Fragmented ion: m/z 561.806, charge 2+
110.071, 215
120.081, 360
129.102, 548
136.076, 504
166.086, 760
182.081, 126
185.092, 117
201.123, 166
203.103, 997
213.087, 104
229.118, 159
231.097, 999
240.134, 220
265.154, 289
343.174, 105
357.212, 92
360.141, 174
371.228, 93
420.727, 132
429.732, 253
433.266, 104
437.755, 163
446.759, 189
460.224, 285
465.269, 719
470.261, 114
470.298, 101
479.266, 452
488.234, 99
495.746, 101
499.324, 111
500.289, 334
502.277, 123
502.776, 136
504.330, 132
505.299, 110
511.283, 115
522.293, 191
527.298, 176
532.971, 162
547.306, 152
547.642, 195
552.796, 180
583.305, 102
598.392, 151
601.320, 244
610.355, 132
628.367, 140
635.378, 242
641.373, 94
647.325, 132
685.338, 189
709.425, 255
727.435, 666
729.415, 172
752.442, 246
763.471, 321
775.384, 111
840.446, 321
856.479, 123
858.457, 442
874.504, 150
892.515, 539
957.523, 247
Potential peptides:
#1 TEEKLKEVF | secure
Calculated monoisotopic mass: 1121.5968 Da
Intensity explained: 59%
Protein match: Probable RNA-binding protein 19 (RBM19, Q9Y4C8)
Taxon: Homo sapiens
Order not fixed by the main ion series: none
Assignments: Imm-F 120.08, y1+ 166.09, EV-CO internal 201.12, a2+ 203.10, b2-H2O+ 213.09, EV internal 229.12, b2+ 231.10, y2+ 265.15, KEV internal 357.21, b3+ 360.14, EKL internal 371.23, b7-H2O++ 420.73, b7++ 429.73, y7-H2O++ 437.76, y7++ 446.76, b8-H2O++ 470.26, LKEV internal 470.30, b8++ 479.27, b4+ 488.23, EKLK internal 499.32, y8-H2O++ 502.28, y8-H2O++ 13C 502.78, y8++ 511.28, y4+ 522.29, p-H2O++ 552.80, b5-H2O+ 583.31, b5+ 601.32, y5+ 635.38, b6+ 729.42, y6+ 763.47, b7-H2O+ 840.45, b7+ 858.46, y7-H2O+ 874.50, y7+ 892.52, b8+ 957.52

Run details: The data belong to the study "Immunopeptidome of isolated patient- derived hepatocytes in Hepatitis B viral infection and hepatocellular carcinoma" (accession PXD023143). The sample was taken from Homo sapiens. Experimental condition: extract: HLA-I bound peptides (immunoprecipitation). Digestion enzyme: none used. Instrument: Orbitrap Fusion Lumos; fragmentation: HCD.